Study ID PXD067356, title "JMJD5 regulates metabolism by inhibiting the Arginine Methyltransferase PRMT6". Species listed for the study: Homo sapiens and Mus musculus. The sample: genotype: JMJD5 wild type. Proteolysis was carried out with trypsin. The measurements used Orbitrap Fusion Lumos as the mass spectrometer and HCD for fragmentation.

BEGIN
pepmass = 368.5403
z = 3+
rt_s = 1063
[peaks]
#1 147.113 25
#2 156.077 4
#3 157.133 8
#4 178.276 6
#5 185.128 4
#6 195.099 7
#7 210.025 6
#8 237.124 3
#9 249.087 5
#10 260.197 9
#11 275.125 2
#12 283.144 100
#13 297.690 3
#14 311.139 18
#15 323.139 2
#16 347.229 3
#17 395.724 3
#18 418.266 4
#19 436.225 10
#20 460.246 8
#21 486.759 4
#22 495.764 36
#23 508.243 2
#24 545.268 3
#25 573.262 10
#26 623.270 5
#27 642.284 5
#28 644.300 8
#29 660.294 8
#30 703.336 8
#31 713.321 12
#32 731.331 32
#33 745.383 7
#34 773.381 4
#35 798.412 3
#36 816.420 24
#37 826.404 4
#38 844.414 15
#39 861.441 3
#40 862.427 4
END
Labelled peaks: 147.113 = y_1 +K | 260.197 = y_2 +L | 347.229 = y_3 +S | 418.266 = y_4 +A | 395.724 = y_7++ +RSE | 460.246 = y_8++ +E | 495.764 = y_9++ +A | 185.128 = b_2 +LA | 844.414 = b_8 | 486.759 = y_9-H2O++ | 826.404 = b_8-H2O | 157.133 = a_2 | 816.420 = a_8
Call: LAERSEASLK
Match probability: 99%
Molecular formula: C46H82N14O17 | Calculated monoisotopic mass: 1102.5982 Da | Intensity explained: 34% | Bond coverage: 7 of 9 | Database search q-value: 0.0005